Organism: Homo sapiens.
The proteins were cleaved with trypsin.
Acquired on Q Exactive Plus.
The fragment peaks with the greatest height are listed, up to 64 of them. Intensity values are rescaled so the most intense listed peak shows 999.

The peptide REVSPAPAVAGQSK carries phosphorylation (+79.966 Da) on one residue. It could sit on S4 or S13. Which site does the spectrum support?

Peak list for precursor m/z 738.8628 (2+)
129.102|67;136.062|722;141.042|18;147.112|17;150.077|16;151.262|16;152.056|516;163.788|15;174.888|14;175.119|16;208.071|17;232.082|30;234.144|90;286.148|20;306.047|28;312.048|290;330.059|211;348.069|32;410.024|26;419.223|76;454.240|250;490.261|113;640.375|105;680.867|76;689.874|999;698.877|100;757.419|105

The fragment evidence, y2 at 234.144, y5 at 490.261 and y8 at 757.419, agrees with S4 but not with S13. site: S4 | peptide: REVS(ph)PAPAVAGQSK.

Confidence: 99%
Peak labels: 129.102 = y1-H2O | 147.112 = y1 | 234.144 = y2 | 286.148 = b2 | 419.223 = y4 | 454.240 = b4-H3PO4 | 490.261 = y5 | 689.874 = p-H3PO4++ | 757.419 = y8